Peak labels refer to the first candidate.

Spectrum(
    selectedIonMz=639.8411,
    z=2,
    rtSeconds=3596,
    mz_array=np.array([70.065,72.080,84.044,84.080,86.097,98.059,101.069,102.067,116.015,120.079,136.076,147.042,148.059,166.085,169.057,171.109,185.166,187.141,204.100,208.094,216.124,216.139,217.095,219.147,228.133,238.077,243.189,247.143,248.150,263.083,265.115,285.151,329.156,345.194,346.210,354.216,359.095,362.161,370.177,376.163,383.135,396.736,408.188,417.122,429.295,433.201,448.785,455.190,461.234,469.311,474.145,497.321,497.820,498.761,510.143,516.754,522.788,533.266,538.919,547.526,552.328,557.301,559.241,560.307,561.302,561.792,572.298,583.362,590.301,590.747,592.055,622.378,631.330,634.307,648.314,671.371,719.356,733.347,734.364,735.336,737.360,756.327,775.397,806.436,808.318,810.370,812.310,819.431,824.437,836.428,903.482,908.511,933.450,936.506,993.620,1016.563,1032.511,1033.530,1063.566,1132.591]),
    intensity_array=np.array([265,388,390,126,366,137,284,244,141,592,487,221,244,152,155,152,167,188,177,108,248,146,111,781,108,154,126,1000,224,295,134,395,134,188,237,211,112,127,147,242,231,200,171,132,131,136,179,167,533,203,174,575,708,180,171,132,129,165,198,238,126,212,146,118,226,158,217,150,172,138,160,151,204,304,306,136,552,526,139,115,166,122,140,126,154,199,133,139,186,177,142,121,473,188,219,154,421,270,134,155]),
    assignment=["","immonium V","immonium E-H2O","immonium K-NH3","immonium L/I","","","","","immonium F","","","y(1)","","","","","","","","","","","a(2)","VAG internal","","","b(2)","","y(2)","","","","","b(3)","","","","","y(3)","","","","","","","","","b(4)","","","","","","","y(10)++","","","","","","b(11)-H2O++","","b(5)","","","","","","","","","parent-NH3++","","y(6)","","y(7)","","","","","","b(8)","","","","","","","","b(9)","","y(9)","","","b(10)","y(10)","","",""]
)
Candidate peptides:
#1 FVVDVAGSKLDE	fairly confident, 90%
Modifications: none; Monoisotopic mass: 1277.6503 Da; Precursor error: +13.5 ppm; Matched intensity: 36%; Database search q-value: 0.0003; Residues whose order the peaks leave open: F1-V2, G7-S8

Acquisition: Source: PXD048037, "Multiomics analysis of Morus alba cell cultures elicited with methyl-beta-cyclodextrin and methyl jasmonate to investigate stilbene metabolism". Taxon: Morus alba. The sample: material: suspension culture cells; extract: total protein, phenol extraction, tryptic digest. The protein sample was treated with trypsin for digestion. The instrument in this experiment was 6550 iFunnel Q-TOF LC/MS; ions were fragmented by CID.